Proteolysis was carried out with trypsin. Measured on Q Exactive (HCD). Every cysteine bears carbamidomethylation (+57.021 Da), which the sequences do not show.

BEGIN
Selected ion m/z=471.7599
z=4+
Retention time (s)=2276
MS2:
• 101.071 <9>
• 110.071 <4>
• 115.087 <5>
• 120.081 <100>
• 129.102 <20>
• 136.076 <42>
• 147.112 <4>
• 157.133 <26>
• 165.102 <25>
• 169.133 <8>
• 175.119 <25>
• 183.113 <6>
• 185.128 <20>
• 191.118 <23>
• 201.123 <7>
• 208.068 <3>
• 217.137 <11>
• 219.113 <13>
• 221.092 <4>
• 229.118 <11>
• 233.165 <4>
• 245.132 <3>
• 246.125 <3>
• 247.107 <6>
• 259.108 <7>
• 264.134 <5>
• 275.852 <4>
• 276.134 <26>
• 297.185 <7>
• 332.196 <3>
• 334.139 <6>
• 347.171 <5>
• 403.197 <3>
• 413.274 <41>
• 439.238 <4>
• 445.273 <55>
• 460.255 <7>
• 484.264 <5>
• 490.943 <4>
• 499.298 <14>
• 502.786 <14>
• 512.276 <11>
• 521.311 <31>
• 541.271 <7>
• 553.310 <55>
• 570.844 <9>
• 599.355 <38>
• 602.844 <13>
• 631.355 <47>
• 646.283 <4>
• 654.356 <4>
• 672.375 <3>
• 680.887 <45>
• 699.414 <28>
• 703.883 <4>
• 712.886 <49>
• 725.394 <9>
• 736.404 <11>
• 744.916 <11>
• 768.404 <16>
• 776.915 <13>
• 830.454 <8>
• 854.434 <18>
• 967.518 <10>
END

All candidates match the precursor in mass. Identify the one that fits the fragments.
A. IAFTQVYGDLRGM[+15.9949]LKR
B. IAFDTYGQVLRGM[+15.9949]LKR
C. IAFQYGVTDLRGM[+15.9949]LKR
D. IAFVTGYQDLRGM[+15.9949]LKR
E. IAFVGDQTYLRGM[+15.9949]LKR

Choice C, IAFQYGVTDLRGM[+15.9949]LKR.

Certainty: 99%
Fragment matches: 101.071 [imm(Q)]; 120.081 [imm(F)]; 136.076 [imm(Y)]; 157.133 [a2]; 175.119 [y1]; 183.113 [internal VT-18]; 185.128 [b2]; 191.118 [internal AF-28]; 201.123 [internal VT]; 219.113 [internal AF]; 221.092 [internal YG]; 276.134 [internal FQ]; 297.185 [y7^3]; 332.196 [b3]; 347.171 [internal AFQ]; 413.274 [y7-64^2]; 445.273 [y7^2]; 460.255 [b4]; 502.786 [y8^2]; 521.311 [y9-64^2]; 553.310 [y9^2]; 570.844 [y10-64^2]; 599.355 [y11-64^2]; 602.844 [y10^2]; 631.355 [y11^2]; 680.887 [y12-64^2]; 703.883 [y12-18^2]; 712.886 [y12^2]; 744.916 [y13-64^2]; 768.404 [y13-17^2]; 776.915 [y13^2]
Probable co-eluting peptide: LDAFIEALHQEK (3+), giving 147.112 [y1]; 229.118 [b2]; 541.271 [y4]; 654.356 [y5]; 725.394 [y6]; 854.434 [y7]; 967.518 [y8]